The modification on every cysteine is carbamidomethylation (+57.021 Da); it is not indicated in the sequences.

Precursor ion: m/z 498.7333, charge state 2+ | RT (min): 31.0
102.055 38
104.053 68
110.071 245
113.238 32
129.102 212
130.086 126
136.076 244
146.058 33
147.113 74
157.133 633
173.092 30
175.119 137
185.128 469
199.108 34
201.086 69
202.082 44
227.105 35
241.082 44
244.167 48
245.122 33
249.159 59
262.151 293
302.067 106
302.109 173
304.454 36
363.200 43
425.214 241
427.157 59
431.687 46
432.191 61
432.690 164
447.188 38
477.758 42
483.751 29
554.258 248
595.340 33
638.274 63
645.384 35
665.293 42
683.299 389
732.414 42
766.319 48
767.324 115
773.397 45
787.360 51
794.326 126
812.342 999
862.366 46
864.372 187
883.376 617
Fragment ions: 175.119 y1 +R, 262.151 y2 +S, 425.214 y3 +Y, 554.258 y4 +E, 683.299 y5 +E, 812.342 y6 +E, 883.376 y7 +A, 185.128 b2 +LA, 245.122 y2-NH3, 665.293 y5-H2O, 794.326 y6-H2O, 157.133 a2, 173.092 int AE-CO, 201.086 int AE, 102.055 imm E, 136.076 imm Y
Rank 1: LAEEEYSR
Conf.: firm
Formula: C42H65N11O17
Error: -4.0 ppm
Intensity explained: 65%
Bond coverage: 7 of 7
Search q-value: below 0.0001
Protein: GNAT family N-acetyltransferase (BSQ49_05535, A0A3S6QP07)
Residues: 41-48
Precursor neutral mass: 995.452 Da

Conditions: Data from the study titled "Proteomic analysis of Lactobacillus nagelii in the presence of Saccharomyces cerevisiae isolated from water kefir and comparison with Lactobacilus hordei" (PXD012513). Proteins were subjected to digestion with trypsin. Spectra were acquired by HCD fragmentation; the instrument was Q Exactive HF.